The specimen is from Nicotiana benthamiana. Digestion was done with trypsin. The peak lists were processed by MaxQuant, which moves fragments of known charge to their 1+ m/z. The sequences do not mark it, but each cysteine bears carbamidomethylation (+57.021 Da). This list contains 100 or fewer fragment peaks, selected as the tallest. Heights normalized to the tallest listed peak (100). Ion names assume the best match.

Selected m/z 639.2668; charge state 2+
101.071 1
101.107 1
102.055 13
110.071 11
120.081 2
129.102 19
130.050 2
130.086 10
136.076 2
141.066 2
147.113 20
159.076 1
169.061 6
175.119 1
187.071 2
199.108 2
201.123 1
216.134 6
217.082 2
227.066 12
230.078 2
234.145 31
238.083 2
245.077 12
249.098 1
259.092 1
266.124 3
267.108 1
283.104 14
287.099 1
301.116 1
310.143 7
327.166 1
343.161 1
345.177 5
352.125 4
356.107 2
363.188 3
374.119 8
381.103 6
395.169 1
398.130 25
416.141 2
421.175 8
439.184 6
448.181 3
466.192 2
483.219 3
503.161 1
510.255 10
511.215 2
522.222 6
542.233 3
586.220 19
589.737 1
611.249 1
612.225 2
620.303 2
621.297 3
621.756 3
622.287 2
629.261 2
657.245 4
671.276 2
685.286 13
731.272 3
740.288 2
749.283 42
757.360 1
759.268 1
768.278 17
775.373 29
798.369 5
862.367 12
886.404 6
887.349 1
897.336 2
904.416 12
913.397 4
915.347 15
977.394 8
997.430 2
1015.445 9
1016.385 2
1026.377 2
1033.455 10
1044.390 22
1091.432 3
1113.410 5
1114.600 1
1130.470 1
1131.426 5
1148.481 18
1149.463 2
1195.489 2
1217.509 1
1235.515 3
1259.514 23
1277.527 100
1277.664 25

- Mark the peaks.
  147.113 → y1 +K
234.145 → y2 +S
363.188 → y3 +E
510.255 → y4 +F
775.373 → y6 +HQ
904.416 → y7 +E
1033.455 → y8 +E
1148.481 → y9 +D
130.050 → b1 +[Acetyl]-S
245.077 → b2 +D
374.119 → b3 +E
503.161 → b4 +E
768.278 → b6 +HQ
915.347 → b7 +F
1044.390 → b8 +E
1131.426 → b9 +S
129.102 → y1-H2O
130.086 → y1-NH3
216.134 → y2-H2O
345.177 → y3-H2O
620.303 → y5-H2O
757.360 → y6-H2O
886.404 → y7-H2O
1015.445 → y8-H2O
1130.470 → y9-H2O
227.066 → b2-H2O
356.107 → b3-H2O
897.336 → b7-H2O
1026.377 → b8-H2O
1113.410 → b9-H2O
102.055 → a1
217.082 → a2
740.288 → a6
887.349 → a7
1277.527 → p
249.098 → int. EH-H2O
259.092 → int. EE
266.124 → int. HQ
267.108 → int. EH
395.169 → int. EHQ
542.233 → int. EHQF
101.071 → imm Q
101.107 → imm K
110.071 → imm H
120.081 → imm F

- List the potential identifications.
    [Acetyl]-SDEEHQFESK - 0.99